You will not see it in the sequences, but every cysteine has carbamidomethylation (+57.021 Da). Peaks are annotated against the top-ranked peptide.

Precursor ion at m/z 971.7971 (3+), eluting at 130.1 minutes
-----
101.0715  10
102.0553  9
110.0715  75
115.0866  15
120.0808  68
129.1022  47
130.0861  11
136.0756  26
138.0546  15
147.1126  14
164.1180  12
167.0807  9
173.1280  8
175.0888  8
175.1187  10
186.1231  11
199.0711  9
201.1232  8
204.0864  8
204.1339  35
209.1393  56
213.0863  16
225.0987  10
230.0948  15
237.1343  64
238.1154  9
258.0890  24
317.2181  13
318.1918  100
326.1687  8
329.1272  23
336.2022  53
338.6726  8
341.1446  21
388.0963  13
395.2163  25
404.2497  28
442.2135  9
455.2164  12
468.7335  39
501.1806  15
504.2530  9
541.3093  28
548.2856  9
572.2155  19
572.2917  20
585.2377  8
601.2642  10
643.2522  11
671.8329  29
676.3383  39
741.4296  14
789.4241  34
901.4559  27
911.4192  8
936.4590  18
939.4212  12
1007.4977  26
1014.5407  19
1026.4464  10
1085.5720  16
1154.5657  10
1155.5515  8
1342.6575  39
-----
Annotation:
m/z 147.1126: y1 +K
m/z 204.1339: y2 +G
m/z 317.2181: y3 +I
m/z 404.2497: y4 +S
m/z 541.3093: y5 +H
m/z 741.4296: y7 +SL
m/z 901.4559: y8 +C
m/z 1014.5407: y9 +L
m/z 1085.5720: y10 +A
m/z 1342.6575: y12 +PC
m/z 671.8329: y12++
m/z 237.1343: b2 +HV
m/z 336.2022: b3 +V
m/z 548.2856: b5 +PD
m/z 676.3383: b6 +Q
m/z 338.6726: b6++
m/z 789.4241: b7 +L
m/z 395.2163: b7++
m/z 936.4590: b8 +M(ox)
m/z 468.7335: b8++
m/z 1007.4977: b9 +A
m/z 504.2530: b9++
m/z 1154.5657: b10 +F
m/z 129.1022: y1-H2O
m/z 130.0861: y1-NH3
m/z 186.1231: y2-H2O
m/z 318.1918: b3-H2O
m/z 209.1393: a2
m/z 173.1280: internal-SL-CO
m/z 201.1232: internal-SL
m/z 213.0863: internal-PD
m/z 225.0987: internal-HS
m/z 230.0948: internal-PC-CO
m/z 258.0890: internal-PC
m/z 329.1272: internal-PCA
m/z 341.1446: internal-PDQ
m/z 442.2135: internal-PCAL
m/z 601.2642: internal-PDQLM(ox)
m/z 101.0715: imm(Q)
m/z 102.0553: imm(E)
m/z 110.0715: imm(H)
m/z 120.0808: imm(F)
Best hit: HVVPDQLM(ox)AFGGSSEPCALCSLHSIGK
Certainty: 99%
Modifications: oxidation on M8 | Molecular formula: C124H197N35O40S3 | Precursor error: +2.6 ppm | Explained intensity: 81% | Cleavages seen: 18 of 26 | Protein match: Macrophage migration inhibitory factor (MIF, P14174) | Measured neutral mass: 2912.369 Da | Order not shown by the fragments: H1-V2, P4-D5, G11-E15, P16-C17, S21-L22

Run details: The sample was obtained from Homo sapiens. Sample conditions: material: peripheral blood mononuclear cells; treatment: inflammatory stimulation plus dexamethasone; extract: cytoplasmic proteins. Fragmentation was carried out by HCD.